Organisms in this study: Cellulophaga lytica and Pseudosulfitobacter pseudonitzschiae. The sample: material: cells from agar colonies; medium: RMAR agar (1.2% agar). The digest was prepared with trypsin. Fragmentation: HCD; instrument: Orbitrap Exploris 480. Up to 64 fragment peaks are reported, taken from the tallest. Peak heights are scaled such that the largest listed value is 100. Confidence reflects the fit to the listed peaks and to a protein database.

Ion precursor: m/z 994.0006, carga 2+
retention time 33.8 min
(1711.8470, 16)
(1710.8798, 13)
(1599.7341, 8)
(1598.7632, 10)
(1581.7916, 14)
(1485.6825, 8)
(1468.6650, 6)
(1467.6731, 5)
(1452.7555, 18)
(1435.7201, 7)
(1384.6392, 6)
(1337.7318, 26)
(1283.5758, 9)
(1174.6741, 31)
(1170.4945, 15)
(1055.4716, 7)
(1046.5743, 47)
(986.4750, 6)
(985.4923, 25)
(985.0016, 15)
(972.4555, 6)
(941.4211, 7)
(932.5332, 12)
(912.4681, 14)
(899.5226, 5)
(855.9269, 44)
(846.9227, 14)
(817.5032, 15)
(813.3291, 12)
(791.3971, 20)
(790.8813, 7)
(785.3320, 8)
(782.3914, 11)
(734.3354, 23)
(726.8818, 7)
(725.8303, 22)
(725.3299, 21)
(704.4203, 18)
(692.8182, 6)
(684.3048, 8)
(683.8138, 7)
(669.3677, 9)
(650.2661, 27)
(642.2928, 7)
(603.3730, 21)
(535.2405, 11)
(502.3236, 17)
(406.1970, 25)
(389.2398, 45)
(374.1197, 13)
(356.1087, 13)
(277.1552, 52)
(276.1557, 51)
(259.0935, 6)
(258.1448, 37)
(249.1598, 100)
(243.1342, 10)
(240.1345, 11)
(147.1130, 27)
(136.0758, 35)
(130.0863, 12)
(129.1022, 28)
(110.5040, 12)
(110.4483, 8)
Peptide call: YIEEDYKNDLTTLIEK - very high
Modifications: none | Chemical formula: C89H139N19O32 | Theoretical neutral mass: 1985.9834 Da | Precursor mass error: +1.7 ppm | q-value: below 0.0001 | Protein: Outer membrane protein assembly complex, YaeT protein (Celly_1946, F0RD67) | Species: Cellulophaga lytica | Measured neutral mass: 1985.987 Da | Stretches of unproven order: none
Identified fragments:
  129.1022 y1-H2O
  130.0863 y1-NH3
  136.0758 Y immonium
  147.1130 y1
  243.1342 int(IE)
  249.1598 a2
  258.1448 y2-H2O
  259.0935 int(EE)
  276.1557 y2
  277.1552 b2
  356.1087 int(EED-H2O)
  374.1197 int(EED)
  389.2398 y3
  406.1970 b3
  502.3236 y4
  535.2405 b4
  603.3730 y5
  642.2928 b10²⁺
  650.2661 b5
  669.3677 y11²⁺
  683.8138 b11-H2O²⁺
  684.3048 b11-NH3²⁺
  692.8182 b11²⁺
  704.4203 y6
  726.8818 y12²⁺
  734.3354 b12-H2O²⁺
  782.3914 y13-H2O²⁺
  785.3320 a6
  790.8813 b13-H2O²⁺
  791.3971 y13²⁺
  813.3291 b6
  817.5032 y7
  846.9227 y14-H2O²⁺
  855.9269 y14²⁺
  912.4681 y15²⁺
  932.5332 y8
  941.4211 b7
  985.0016 parent-H2O²⁺
  985.4923 parent-NH3²⁺
  1046.5743 y9
  1055.4716 b8
  1170.4945 b9
  1174.6741 y10
  1283.5758 b10
  1337.7318 y11
  1384.6392 b11
  1435.7201 y12-NH3
  1452.7555 y12
  1467.6731 b12-H2O
  1468.6650 b12-NH3
  1485.6825 b12
  1581.7916 y13
  1598.7632 b13
  1711.8470 b14